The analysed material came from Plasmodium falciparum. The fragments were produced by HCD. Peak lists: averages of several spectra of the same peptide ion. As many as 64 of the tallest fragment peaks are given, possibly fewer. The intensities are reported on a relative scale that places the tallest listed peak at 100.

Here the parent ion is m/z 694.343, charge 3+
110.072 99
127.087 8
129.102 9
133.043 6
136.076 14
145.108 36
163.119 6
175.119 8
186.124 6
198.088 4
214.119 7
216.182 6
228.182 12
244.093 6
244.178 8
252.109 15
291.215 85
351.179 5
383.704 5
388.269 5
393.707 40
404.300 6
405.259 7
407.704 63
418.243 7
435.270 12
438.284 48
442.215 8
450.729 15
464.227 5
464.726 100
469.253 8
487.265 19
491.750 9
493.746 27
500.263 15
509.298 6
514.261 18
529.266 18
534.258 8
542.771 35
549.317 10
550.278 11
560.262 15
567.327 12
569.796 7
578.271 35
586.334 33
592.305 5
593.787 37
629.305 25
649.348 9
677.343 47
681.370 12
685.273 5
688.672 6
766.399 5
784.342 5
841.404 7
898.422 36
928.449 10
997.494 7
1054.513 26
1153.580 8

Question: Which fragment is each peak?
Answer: 110.072 = H immonium; 133.043 = C(cam) immonium; 145.108 = tag ion; 186.124 = int(NV-CO); 214.119 = int(NV); 216.182 = a1; 244.093 = int(NE); 244.178 = b1; 252.109 = int(HN); 291.215 = y1; 351.179 = int(VHN); 407.704 = b6 2+; 418.243 = b3; 438.284 = y2; 464.726 = b7 2+; 514.261 = b8 2+; 534.258 = b9-NH3 2+; 542.771 = b9 2+; 549.317 = y3-H2O; 550.278 = a4; 560.262 = b4-H2O; 567.327 = y3; 578.271 = b4; 592.305 = b10 2+; 649.348 = a5; 677.343 = b5; 681.370 = y4; 688.672 = precursor-NH3 3+; 841.404 = y5; 898.422 = y6; 928.449 = b7; 997.494 = y7; 1054.513 = y8; 1153.580 = y9

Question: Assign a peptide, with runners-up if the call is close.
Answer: (itraq4)-VSSC(cam)VHNVGVGC(cam)NEFK(itraq4)
Probability: 99%

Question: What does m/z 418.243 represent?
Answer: Ion: b3. m/z: 418.243. Corresponds to the first 3 residues (VSS), charge 1+.

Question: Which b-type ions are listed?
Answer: b1, b3, b4, b5, b6, b7, b8, b9 and b10.

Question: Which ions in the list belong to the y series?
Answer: y1, y2, y3, y4, y5, y6, y7, y8 and y9.